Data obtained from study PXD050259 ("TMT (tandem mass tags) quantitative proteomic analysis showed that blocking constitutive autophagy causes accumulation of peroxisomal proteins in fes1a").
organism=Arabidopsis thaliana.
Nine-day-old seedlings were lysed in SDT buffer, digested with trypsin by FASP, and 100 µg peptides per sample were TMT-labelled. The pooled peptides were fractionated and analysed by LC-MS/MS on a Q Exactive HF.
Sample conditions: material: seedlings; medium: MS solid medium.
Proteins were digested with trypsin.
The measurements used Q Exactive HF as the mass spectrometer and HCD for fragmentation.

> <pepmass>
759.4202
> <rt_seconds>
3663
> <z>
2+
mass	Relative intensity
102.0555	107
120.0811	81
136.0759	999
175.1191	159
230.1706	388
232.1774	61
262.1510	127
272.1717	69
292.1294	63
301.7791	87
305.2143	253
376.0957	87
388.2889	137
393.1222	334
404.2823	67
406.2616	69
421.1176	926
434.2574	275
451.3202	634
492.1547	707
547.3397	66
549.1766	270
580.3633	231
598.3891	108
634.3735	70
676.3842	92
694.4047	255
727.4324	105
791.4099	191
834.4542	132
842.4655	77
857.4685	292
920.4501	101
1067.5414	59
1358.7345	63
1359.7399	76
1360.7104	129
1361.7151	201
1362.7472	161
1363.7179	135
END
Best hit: [TMTpro]-ELEDEFK[TMTpro]
How sure: confident, 99%
Modified residues: a TMTpro tag on the N-terminus and a TMTpro tag on K7; Formula: C56[13C]14H110N10[15N]4O22; Monoisotopic mass: 1516.8270 Da; Precursor mass error: -0.8 ppm; Explained intensity: 26%; Cleavages seen: 6 of 6; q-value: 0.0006; Observed mass: 1516.826 Da; Order not fixed by the main ion series: none
Ion assignments: 102.0555 immonium E; 120.0811 immonium F; 305.2143 tag ion; 406.2616 a1; 434.2574 b1; 451.3202 y1; 547.3397 b2; 598.3891 y2; 676.3842 b3; 727.4324 y3; 791.4099 b4; 842.4655 y4; 920.4501 b5